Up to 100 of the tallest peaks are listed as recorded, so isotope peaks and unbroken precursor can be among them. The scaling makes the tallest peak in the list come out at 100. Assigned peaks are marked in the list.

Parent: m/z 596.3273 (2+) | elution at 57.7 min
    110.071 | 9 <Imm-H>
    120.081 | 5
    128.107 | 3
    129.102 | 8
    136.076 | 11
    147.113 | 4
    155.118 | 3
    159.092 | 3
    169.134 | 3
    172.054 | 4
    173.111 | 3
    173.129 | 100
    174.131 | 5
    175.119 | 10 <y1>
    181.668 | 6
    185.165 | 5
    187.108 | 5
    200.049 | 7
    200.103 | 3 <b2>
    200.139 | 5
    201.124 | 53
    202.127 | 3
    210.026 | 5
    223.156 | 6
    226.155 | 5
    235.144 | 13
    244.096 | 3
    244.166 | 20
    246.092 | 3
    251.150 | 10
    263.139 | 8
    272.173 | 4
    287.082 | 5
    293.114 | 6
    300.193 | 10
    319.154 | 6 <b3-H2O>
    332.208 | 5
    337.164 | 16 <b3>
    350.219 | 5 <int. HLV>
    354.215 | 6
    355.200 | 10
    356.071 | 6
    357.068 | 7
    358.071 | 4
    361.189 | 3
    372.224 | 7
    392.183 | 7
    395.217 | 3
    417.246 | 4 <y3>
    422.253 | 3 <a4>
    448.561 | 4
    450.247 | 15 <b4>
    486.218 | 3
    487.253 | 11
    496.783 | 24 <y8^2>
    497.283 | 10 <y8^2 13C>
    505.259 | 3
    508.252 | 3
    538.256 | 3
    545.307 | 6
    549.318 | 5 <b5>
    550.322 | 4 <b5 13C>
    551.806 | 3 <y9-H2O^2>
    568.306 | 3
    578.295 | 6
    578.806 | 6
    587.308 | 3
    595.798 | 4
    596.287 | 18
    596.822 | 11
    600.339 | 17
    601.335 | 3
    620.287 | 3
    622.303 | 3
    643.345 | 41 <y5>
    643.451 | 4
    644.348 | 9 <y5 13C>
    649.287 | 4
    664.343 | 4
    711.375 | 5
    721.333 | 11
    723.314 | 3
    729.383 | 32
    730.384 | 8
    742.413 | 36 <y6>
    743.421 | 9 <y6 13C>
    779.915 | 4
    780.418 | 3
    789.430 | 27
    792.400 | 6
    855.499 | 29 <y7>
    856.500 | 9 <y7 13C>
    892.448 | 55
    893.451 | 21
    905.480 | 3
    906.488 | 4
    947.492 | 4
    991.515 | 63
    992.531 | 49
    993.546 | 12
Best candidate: AQHLVPELER
Probability: 99%
Formula: C52H86N16O16 | Monoisotopic mass: 1190.6408 Da | Error: -0.6 ppm | Bonds covered: 6 of 9 | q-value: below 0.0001 | Protein match: Sulfite reductase [ferredoxin] (sir, P9WJ03) | Location: 434-443 | Organism: Mycobacterium tuberculosis | Observed mass: 1190.640 Da
Probable co-eluting peptide: TVVYEIDQPK, 2+, precursor 596.32. Ions: y1 147.113, b2 201.124, y2 244.166, b3 300.193, y3 372.224, y4 487.253, y5 600.339, y6 729.383, y7 892.448, y8 991.515

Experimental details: Sample species: Mycobacterium tuberculosis H37Rv. The proteins underwent trypsin digestion. Which instrument? Orbitrap Eclipse.